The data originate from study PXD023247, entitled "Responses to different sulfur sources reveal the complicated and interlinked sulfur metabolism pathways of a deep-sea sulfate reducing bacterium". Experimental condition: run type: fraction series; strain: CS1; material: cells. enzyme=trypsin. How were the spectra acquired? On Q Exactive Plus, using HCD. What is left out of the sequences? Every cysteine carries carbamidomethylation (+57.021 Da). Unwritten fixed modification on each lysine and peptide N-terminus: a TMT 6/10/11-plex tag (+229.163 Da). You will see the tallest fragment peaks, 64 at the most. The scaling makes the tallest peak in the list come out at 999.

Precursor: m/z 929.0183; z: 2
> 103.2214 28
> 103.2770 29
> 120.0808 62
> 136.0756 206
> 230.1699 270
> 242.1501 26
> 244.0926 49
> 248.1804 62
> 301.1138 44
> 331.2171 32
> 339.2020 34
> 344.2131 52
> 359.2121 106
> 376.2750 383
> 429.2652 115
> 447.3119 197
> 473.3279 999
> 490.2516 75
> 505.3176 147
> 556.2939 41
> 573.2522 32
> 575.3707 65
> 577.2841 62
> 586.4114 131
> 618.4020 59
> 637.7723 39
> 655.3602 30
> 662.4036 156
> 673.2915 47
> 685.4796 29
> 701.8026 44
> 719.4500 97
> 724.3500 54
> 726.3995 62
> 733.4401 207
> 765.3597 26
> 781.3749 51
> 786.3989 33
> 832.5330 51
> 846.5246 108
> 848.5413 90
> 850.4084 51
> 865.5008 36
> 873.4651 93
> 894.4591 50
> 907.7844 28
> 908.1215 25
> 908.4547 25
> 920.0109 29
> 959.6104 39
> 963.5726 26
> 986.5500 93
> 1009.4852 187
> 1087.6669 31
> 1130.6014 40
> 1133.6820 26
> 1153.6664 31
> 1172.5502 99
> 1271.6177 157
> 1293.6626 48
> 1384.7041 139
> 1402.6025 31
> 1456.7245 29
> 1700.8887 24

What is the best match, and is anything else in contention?
* EMSFGLDYVIPK (99%)

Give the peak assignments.
120.0808 is Imm-F | 136.0756 is Imm-Y | 230.1699 is tag ion | 331.2171 is a1+ | 359.2121 is b1+ | 376.2750 is y1+ | 473.3279 is y2+ | 490.2516 is b2+ | 577.2841 is b3+ | 586.4114 is y3+ | 685.4796 is y4+ | 724.3500 is b4+ | 781.3749 is b5+ | 848.5413 is y5+ | 894.4591 is b6+ | 920.0109 is prec-H2O++ | 963.5726 is y6+ | 1009.4852 is b7+ | 1133.6820 is y8+ | 1172.5502 is b8+ | 1271.6177 is b9+ | 1384.7041 is b10+

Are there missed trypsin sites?
No missed cleavages.

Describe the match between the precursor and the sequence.
theoretical_mz=929.0153; error=+3.3 ppm.

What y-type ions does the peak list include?
y1, y2, y3, y4, y5, y6 and y8.